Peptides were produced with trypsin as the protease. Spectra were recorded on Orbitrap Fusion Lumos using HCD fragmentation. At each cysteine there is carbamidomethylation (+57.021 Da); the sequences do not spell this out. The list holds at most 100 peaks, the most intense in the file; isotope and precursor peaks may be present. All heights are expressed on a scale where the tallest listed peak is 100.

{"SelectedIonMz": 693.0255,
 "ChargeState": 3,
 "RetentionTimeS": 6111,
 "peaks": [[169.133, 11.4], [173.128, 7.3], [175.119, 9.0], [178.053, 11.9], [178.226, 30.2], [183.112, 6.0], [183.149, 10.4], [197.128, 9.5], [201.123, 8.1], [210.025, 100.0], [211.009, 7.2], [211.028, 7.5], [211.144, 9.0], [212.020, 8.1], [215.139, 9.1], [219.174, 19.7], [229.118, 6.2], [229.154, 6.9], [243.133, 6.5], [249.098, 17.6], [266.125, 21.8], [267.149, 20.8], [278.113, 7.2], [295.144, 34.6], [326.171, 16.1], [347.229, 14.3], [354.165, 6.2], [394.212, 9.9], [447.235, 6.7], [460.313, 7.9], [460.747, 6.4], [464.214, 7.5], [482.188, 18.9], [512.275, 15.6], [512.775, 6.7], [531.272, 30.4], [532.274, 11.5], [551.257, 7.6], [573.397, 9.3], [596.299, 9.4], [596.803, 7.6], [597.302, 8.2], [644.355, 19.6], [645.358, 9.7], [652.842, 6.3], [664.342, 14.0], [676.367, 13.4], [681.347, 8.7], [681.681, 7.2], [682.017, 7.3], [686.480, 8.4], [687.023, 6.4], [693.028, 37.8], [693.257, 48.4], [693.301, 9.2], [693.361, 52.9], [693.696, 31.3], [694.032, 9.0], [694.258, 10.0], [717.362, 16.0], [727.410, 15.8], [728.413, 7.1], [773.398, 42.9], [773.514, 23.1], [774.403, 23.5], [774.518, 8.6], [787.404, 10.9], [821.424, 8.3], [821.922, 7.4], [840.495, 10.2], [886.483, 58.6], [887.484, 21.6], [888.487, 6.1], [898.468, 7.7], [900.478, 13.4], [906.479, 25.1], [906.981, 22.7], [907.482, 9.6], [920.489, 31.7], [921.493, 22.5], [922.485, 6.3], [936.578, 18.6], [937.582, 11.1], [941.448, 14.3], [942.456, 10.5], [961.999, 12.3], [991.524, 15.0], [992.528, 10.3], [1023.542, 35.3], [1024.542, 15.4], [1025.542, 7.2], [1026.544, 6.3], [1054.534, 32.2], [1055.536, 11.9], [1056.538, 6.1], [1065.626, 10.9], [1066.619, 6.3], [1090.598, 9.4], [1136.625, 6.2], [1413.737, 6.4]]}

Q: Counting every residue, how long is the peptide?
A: 18 amino acid residues.

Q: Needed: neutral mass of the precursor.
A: 2076.055 Da, which is the difference m/z − 1.00728 multiplied by 3.

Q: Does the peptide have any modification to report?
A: Negative.

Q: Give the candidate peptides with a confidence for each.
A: HQGIDIYNLHLEIPAGMR
Confidence: 99%

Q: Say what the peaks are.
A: y1 +R (175.119), y5 (531.272), y6 +I (644.355), y7 +E (773.398), y8 +L (886.483), y9 +H (1023.542), y9^2+ (512.275), y10 +L (1136.625), y12 +YN (1413.737), y14^2+ +DI (821.424), y16^2+ +GI (906.479), b2 +HQ (266.125), b5 +GID (551.257), b6 +I (664.342), b8 +YN (941.448), b9 +L (1054.534), b10^2+ +H (596.299), b11^2+ +L (652.842), b12^2+ +E (717.362), y17-17^2+ (961.999), b2-17 (249.098), a9 (1026.544), prec-18^3+ (687.023), prec^3+ (693.028), y9^2+ 13C (512.775), y5 13C (532.274), b10^2+ 13C (596.803), b10^2+ 13C2 (597.302), y6 13C (645.358), prec^3+ 13C (693.361), prec^3+ 13C2 (693.696), prec^3+ 13C3 (694.032), y7 13C (774.403), y14^2+ 13C (821.922), y8 13C (887.484), y8 13C2 (888.487), y16^2+ 13C (906.981), y16^2+ 13C2 (907.482), b8 13C (942.456), y9 13C (1024.542), y9 13C2 (1025.542), b9 13C (1055.536), b9 13C2 (1056.538)

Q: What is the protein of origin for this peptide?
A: Chitin-binding type-4 domain-containing protein (A0A8W8N677, Magallana gigas), residues 214 to 231.

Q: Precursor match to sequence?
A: The theoretical value, m/z 693.0264, yields a relative error of -1.4 ppm.

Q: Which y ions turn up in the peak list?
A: y1, y5, y6, y7, y8, y9, y10, y12, y14 and y16.

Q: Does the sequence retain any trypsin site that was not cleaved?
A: Count: 0.